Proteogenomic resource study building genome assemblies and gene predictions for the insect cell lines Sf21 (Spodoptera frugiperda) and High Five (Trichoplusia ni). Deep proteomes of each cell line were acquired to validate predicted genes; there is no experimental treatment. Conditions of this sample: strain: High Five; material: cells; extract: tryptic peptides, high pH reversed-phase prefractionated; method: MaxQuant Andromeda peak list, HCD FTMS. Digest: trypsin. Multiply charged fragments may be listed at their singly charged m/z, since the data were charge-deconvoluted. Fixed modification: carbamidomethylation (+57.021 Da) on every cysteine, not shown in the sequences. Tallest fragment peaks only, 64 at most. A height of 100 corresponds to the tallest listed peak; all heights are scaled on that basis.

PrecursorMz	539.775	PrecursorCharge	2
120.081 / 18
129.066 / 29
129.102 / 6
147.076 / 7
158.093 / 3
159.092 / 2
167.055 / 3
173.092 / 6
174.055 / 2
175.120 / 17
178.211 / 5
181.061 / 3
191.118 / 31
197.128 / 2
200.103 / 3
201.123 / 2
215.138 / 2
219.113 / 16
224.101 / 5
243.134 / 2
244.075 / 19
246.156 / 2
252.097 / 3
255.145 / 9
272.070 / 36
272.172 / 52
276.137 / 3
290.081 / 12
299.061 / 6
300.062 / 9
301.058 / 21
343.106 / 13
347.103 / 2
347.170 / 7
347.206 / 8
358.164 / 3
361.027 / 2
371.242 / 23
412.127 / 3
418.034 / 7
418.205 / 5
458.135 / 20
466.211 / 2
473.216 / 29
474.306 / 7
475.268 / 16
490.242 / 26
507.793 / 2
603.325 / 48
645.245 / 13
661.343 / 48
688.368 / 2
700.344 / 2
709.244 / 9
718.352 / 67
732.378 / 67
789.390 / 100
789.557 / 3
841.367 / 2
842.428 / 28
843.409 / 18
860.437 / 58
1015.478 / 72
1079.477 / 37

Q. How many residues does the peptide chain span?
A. A total of 9 residues.

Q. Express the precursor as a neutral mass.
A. Applying (m/z − 1.00728) × 2 yields 1077.535 Da.

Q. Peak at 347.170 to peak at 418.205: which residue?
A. A difference of 71.035 is observed; it matches alanine (A), residue mass 71.037.

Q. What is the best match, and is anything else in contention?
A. AFQAWQTAR [high, 99%]

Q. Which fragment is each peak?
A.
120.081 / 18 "immonium F"
129.066 / 29 "unknown"
129.102 / 6 "unknown"
147.076 / 7 "unknown"
158.093 / 3 "y1-NH3"
159.092 / 2 "immonium W"
167.055 / 3 "unknown"
173.092 / 6 "unknown"
174.055 / 2 "unknown"
175.120 / 17 "y1"
178.211 / 5 "unknown"
181.061 / 3 "unknown"
191.118 / 31 "a2"
197.128 / 2 "unknown"
200.103 / 3 "unknown"
201.123 / 2 "unknown"
215.138 / 2 "unknown"
219.113 / 16 "b2"
224.101 / 5 "unknown"
243.134 / 2 "unknown"
244.075 / 19 "unknown"
246.156 / 2 "y2"
252.097 / 3 "unknown"
255.145 / 9 "unknown"
272.070 / 36 "unknown"
272.172 / 52 "unknown"
276.137 / 3 "unknown"
290.081 / 12 "unknown"
299.061 / 6 "unknown"
300.062 / 9 "unknown"
301.058 / 21 "unknown"
343.106 / 13 "unknown"
347.103 / 2 "unknown"
347.170 / 7 "b3"
347.206 / 8 "y3"
358.164 / 3 "unknown"
361.027 / 2 "unknown"
371.242 / 23 "unknown"
412.127 / 3 "unknown"
418.034 / 7 "unknown"
418.205 / 5 "b4"
458.135 / 20 "unknown"
466.211 / 2 "unknown"
473.216 / 29 "unknown"
474.306 / 7 "unknown"
475.268 / 16 "y4"
490.242 / 26 "unknown"
507.793 / 2 "unknown"
603.325 / 48 "unknown"
645.245 / 13 "unknown"
661.343 / 48 "y5"
688.368 / 2 "unknown"
700.344 / 2 "unknown"
709.244 / 9 "unknown"
718.352 / 67 "unknown"
732.378 / 67 "y6"
789.390 / 100 "unknown"
789.557 / 3 "unknown"
841.367 / 2 "unknown"
842.428 / 28 "y7-H2O"
843.409 / 18 "y7-NH3"
860.437 / 58 "y7"
1015.478 / 72 "unknown"
1079.477 / 37 "unknown"